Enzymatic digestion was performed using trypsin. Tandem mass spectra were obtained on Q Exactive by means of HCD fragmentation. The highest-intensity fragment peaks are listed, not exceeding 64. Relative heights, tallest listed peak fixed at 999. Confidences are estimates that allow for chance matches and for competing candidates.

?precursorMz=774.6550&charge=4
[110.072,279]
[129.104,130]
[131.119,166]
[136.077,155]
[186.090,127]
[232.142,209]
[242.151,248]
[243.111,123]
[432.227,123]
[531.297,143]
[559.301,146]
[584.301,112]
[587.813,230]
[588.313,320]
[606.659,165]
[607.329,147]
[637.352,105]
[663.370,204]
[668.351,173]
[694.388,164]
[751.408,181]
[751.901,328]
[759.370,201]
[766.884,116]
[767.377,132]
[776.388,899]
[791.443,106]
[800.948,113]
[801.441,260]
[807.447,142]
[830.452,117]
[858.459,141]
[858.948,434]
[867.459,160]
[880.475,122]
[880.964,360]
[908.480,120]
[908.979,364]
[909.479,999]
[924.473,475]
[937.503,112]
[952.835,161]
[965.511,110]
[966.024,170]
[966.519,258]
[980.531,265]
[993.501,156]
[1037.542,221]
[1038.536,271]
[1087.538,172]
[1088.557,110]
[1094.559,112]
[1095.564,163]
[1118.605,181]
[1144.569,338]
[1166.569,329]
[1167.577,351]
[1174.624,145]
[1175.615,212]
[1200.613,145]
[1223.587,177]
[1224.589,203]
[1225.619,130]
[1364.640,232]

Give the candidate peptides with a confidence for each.
* LQVEHTVTEEITDVDLVH[Carbamidomethyl]AQIHVAEGR (good)

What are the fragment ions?
- 232.142: y2
- 432.227: y4
- 531.297: y5
- 668.351: y6
- 909.479: y8
- 980.531: y9
- 1174.624: y10
- 587.813: y10++
- 637.352: y11++
- 751.408: y13++
- 800.948: y14++
- 858.459: y15++
- 908.979: y16++
- 965.511: y17++
- 1094.559: y19++
- 242.151: b2
- 607.329: b5
- 807.447: b7
- 908.480: b8
- 1037.542: b9
- 1166.569: b10
- 110.072: imm. H
- 588.313: y10++ iso1
- 1038.536: b9 iso1
- 1167.577: b10 iso1

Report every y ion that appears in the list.
y2, y4, y5, y6, y8, y9, y10, y11, y13, y14, y15, y16, y17 and y19.